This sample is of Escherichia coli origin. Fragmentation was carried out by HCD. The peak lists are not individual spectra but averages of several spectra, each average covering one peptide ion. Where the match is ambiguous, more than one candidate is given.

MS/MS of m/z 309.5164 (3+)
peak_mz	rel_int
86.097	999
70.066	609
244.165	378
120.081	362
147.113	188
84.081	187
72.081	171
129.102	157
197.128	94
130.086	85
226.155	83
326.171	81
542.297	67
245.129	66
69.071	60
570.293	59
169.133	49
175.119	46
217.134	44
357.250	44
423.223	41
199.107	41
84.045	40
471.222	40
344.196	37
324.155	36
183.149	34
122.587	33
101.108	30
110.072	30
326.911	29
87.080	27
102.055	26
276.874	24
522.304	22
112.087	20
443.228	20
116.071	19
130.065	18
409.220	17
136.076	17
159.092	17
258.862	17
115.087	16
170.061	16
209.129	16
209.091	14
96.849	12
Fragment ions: 147.113 (y1 +K), 244.165 (y2 +P), 122.587 (y2²⁺), 357.250 (y3 +I), 197.128 (b2 +VP), 326.171 (b3 +E), 423.223 (b4 +P), 570.293 (b5 +F), 129.102 (y1-H2O), 130.086 (y1-NH3), 226.155 (y2-H2O), 169.133 (a2), 542.297 (a5), 217.134 (int(PF-CO)), 245.129 (int(PF)), 324.155 (int(PEP)), 471.222 (int(PEPF)), 70.066 (imm. P), 72.081 (imm. V), 84.045 (imm. E-H2O), 84.081 (imm. K-NH3), 86.097 (imm. L/I), 101.108 (imm. K), 102.055 (imm. E), 120.081 (imm. F)
Proposed peptide: VPEPFIPK
ID confidence: secure, 99%
Not ruled out: -
Modifications: none; Residues whose order the peaks leave open: V1-P2